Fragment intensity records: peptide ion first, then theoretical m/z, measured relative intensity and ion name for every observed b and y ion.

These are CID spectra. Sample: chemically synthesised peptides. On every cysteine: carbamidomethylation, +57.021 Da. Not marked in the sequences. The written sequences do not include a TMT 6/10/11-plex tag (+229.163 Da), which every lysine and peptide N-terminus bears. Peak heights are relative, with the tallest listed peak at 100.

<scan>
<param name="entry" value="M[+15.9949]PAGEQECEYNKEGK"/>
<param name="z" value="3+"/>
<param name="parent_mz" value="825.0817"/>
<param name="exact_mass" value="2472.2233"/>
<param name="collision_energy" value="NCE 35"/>
<masses>376.28 377.21 433.30 460.30 517.32 545.30 562.34 598.86 663.38 731.36 743.39 807.91 859.42 871.94 919.60 936.46 956.45 964.97 988.46 1000.49 1020.97 1033.64 1049.48 1196.70 1277.53</masses>
<heights>3 12 13 4 5 2 7 10 2 4 17 6 1 9 3 1 3 6 10 3 7 4 100 2 3</heights>
<assignment>"y(1)" "b(1)" "y(2)" "y(4)++" "y(5)++" "b(3)" "y(3)" "y(6)++" "y(7)++" "b(5)" "y(8)++" "y(9)++" "b(6)" "y(10)++" "y(4)" "y(11)++" "b(12)++" "y(12)++" "b(7)" "y(13)++" "b(13)++" "y(5)" "b(14)++" "y(6)" "b(9)"</assignment>
</scan>

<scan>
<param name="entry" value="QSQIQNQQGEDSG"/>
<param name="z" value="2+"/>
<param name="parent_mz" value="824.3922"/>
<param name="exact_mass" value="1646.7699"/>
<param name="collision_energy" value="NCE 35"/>
<masses>278.10 358.23 407.14 445.26 464.16 573.32 592.22 686.40 720.28 814.46 834.32 928.50 962.38 1056.56 1075.47 1184.62 1203.52 1241.64 1290.56 1370.69</masses>
<heights>3 13 1 4 24 34 47 100 26 57 22 34 44 51 19 47 3 7 9 7</heights>
<assignment>"y(3)" "b(1)" "y(4)" "b(2)" "y(5)" "b(3)" "y(6)" "b(4)" "y(7)" "b(5)" "y(8)" "b(6)" "y(9)" "b(7)" "y(10)" "b(8)" "y(11)" "b(9)" "y(12)" "b(10)"</assignment>
</scan>

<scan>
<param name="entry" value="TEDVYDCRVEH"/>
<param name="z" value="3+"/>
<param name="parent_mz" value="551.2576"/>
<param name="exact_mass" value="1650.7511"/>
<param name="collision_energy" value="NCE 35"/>
<masses>156.08 285.12 350.66 408.18 460.26 489.71 539.24 540.29 575.29 596.76 634.79 674.36 684.33 700.32 748.85 815.35 837.42 952.45 978.41</masses>
<heights>2 1 26 3 3 5 20 5 34 1 6 17 11 5 100 9 2 22 3</heights>
<assignment>"y(1)" "y(2)" "y(5)++" "y(6)++" "b(2)" "y(7)++" "y(8)++" "y(4)" "b(3)" "y(9)++" "b(8)++" "b(4)" "b(9)++" "y(5)" "b(10)++" "y(6)" "b(5)" "b(6)" "y(7)"</assignment>
</scan>

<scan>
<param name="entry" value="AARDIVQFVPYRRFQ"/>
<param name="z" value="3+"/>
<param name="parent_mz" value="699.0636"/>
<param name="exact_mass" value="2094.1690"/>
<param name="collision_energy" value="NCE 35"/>
<masses>301.21 322.19 372.24 378.73 428.27 433.74 450.25 483.27 492.30 528.35 556.80 565.83 606.35 615.36 620.83 643.37 663.89 670.37 726.91 745.42 784.42 823.47 855.52 862.47 866.46 897.99 901.52 965.53 975.06 983.58 1112.60 1130.65 1229.72</masses>
<heights>3 11 2 2 3 3 4 4 20 6 7 35 4 43 5 23 6 3 100 3 21 12 2 2 9 2 1 2 2 3 1 3 4</heights>
<assignment>"b(1)" "b(4)++" "b(2)" "b(5)++" "b(6)++" "y(6)++" "y(3)" "y(7)++" "b(7)++" "b(3)" "y(8)++" "b(8)++" "y(4)" "b(9)++" "y(9)++" "b(4)" "b(10)++" "y(10)++" "y(11)++" "b(11)++" "y(12)++" "b(12)++" "b(6)" "y(13)++" "y(6)" "y(14)++" "b(13)++" "y(7)" "b(14)++" "b(7)" "y(8)" "b(8)" "b(9)"</assignment>
</scan>

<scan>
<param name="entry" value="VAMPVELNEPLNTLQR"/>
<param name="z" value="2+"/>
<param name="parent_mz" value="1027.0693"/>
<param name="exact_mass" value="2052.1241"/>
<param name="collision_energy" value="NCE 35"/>
<masses>329.24 400.28 416.26 517.31 531.32 628.37 631.35 727.44 744.44 761.91 827.44 841.49 856.48 969.56 970.53 1083.61 1084.57 1197.66 1212.65 1309.70 1326.70 1422.79 1425.77 1522.82 1536.83 1637.88 1653.86 1724.90 1750.96 1879.02</masses>
<heights>18 43 1 3 52 3 3 11 1 2 1 58 24 12 13 10 22 27 35 3 15 3 5 100 3 2 16 24 1 4</heights>
<assignment>"b(1)" "b(2)" "y(3)" "y(4)" "b(3)" "b(4)" "y(5)" "b(5)" "y(6)" "y(13)++" "y(14)++" "y(7)" "b(6)" "b(7)" "y(8)" "b(8)" "y(9)" "y(10)" "b(9)" "b(10)" "y(11)" "b(11)" "y(12)" "y(13)" "b(12)" "b(13)" "y(14)" "y(15)" "b(14)" "b(15)"</assignment>
</scan>

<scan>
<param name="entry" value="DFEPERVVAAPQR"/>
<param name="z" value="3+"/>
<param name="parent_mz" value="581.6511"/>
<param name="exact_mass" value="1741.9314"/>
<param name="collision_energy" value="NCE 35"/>
<masses>175.12 345.20 400.23 448.77 471.27 492.27 502.26 513.30 542.30 551.79 561.82 601.32 621.31 636.84 641.37 672.36 699.88 718.36 720.89 740.44 784.92 847.40</masses>
<heights>3 8 3 19 5 5 11 1 10 4 100 3 43 9 8 35 28 1 2 11 30 7</heights>
<assignment>"y(1)" "b(1)" "y(3)" "y(8)++" "y(4)" "b(2)" "b(6)++" "y(9)++" "y(5)" "b(7)++" "y(10)++" "b(8)++" "b(3)" "b(9)++" "y(6)" "b(10)++" "y(12)++" "b(4)" "b(11)++" "y(7)" "b(12)++" "b(5)"</assignment>
</scan>

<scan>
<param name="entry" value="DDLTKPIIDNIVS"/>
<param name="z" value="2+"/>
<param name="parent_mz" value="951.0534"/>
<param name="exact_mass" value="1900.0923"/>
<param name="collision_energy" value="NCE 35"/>
<masses>345.20 460.22 564.84 573.31 621.38 674.36 677.92 735.43 778.96 792.46 849.00 870.49 898.53 1031.61 1227.75 1241.75 1328.80 1354.83 1441.88 1469.86 1556.91</masses>
<heights>4 16 2 4 15 4 22 89 3 74 100 7 92 21 3 4 3 3 8 2 3</heights>
<assignment>"b(1)" "b(2)" "b(6)++" "b(3)" "b(7)++" "b(4)" "b(8)++" "b(9)++" "y(12)++" "b(10)++" "b(11)++" "y(8)" "b(12)++" "b(5)" "y(9)" "b(7)" "y(10)" "b(8)" "y(11)" "b(9)" "y(12)"</assignment>
</scan>

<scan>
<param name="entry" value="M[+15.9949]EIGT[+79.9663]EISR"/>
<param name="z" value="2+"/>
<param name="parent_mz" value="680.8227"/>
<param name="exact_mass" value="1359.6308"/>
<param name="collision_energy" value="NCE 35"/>
<masses>262.15 343.15 375.24 377.21 428.20 492.72 504.28 506.25 619.33 685.29 742.31 855.40 857.37 984.44 986.41 1099.49 1186.53</masses>
<heights>18 2 41 38 57 94 100 30 28 2 4 24 3 25 16 29 3</heights>
<assignment>"y(2)" "y(5)++" "y(3)" "b(1)" "y(7)++" "y(8)++" "y(4)" "b(2)" "b(3)" "y(5)" "y(6)" "y(7)" "b(5)" "y(8)" "b(6)" "b(7)" "b(8)"</assignment>
</scan>

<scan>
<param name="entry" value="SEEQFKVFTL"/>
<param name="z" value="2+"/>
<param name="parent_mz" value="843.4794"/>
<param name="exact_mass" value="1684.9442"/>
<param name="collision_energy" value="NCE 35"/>
<masses>317.20 446.24 575.29 604.34 653.87 685.38 703.35 727.41 777.93 836.54 850.41 983.61 1111.67 1207.67 1240.71 1306.74 1369.76</masses>
<heights>3 11 16 77 100 2 13 77 40 6 5 10 13 3 10 2 5</heights>
<assignment>"b(1)" "b(2)" "b(3)" "b(6)++" "b(7)++" "y(9)++" "b(4)" "b(8)++" "b(9)++" "y(5)" "b(5)" "y(6)" "y(7)" "b(6)" "y(8)" "b(7)" "y(9)"</assignment>
</scan>

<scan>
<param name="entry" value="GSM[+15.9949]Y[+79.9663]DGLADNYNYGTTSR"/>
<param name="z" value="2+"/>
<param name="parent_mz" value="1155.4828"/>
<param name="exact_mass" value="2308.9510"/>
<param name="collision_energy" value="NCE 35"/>
<masses>363.20 374.22 464.25 521.26 684.33 764.29 798.37 879.32 936.34 961.44 1049.42 1075.48 1120.46 1190.51 1235.49 1261.54 1349.53 1374.63 1431.65 1512.59 1546.68 1626.63 1789.70 1846.72</masses>
<heights>1 1 2 9 8 3 12 54 3 7 7 95 9 13 41 11 4 3 100 6 3 5 4 1</heights>
<assignment>"y(3)" "b(2)" "y(4)" "b(3)" "y(6)" "b(4)" "y(7)" "b(5)" "b(6)" "y(8)" "b(7)" "y(9)" "b(8)" "y(10)" "b(9)" "y(11)" "b(10)" "y(12)" "y(13)" "b(11)" "y(14)" "b(12)" "b(13)" "b(14)"</assignment>
</scan>

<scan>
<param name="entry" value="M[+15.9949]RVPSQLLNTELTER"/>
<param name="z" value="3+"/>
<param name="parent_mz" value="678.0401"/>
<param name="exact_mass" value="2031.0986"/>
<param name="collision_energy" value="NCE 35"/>
<masses>518.29 757.91 862.43 929.50</masses>
<heights>100 100 100 100</heights>
<assignment>"y(4)" "b(11)++" "y(7)" "b(14)++"</assignment>
</scan>